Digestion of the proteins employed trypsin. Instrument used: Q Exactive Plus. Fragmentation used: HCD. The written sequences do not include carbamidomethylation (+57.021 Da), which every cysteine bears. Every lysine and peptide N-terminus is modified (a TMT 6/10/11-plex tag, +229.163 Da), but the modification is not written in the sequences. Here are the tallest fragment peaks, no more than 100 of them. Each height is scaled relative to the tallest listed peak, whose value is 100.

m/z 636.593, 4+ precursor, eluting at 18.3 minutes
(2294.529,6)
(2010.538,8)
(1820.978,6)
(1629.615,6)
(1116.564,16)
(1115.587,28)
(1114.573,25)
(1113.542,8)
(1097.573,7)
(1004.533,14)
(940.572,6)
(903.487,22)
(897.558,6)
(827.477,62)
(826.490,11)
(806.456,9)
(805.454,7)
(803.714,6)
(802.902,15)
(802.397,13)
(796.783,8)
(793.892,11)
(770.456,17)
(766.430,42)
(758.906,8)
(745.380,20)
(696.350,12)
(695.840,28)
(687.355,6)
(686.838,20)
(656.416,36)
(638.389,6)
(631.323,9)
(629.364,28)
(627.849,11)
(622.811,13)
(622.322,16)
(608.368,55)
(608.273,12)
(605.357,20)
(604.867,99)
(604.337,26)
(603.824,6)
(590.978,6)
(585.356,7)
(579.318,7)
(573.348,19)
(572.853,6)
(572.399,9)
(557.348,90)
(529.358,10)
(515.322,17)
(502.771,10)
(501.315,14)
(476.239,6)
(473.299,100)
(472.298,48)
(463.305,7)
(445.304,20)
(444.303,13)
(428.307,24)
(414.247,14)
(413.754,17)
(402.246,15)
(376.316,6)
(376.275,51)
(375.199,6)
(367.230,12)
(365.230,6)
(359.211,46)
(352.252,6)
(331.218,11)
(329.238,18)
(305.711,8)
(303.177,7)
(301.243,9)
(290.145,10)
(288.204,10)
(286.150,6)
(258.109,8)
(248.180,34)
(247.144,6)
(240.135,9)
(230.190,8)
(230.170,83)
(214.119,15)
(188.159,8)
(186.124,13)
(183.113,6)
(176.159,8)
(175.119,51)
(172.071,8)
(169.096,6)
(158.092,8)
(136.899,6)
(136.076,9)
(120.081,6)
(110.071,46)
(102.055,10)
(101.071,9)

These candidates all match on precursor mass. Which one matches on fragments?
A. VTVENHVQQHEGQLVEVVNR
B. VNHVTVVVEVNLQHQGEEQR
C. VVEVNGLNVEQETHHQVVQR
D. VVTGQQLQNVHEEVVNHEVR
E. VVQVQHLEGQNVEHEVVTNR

Choice C, VVEVNGLNVEQETHHQVVQR.

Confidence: 99%
Annotation: Imm-Q = 101.071 | Imm-E = 102.055 | Imm-H = 110.071 | y1-NH3 = 158.092 | y1 = 175.119 | cleaved tag = 230.170 | y2-NH3 = 286.150 | a1 = 301.243 | y2 = 303.177 | b1 = 329.238 | y6-NH3²⁺ = 375.199 | y3 = 402.246 | b2 = 428.307 | y4 = 501.315 | y8²⁺ = 502.771 | a3 = 529.358 | b3 = 557.348 | y10-H2O²⁺ = 622.322 | y10-NH3²⁺ = 622.811 | y5 = 629.364 | y10²⁺ = 631.323 | b4 = 656.416 | y11-H2O²⁺ = 686.838 | y11²⁺ = 695.840 | y12²⁺ = 745.380 | y6 = 766.430 | b5 = 770.456 | y13-NH3²⁺ = 793.892 | y13²⁺ = 802.397 | y13²⁺ iso1 = 802.902 | b6 = 827.477 | y7 = 903.487 | b7 = 940.572 | y8 = 1004.533 | y9-NH3 = 1116.564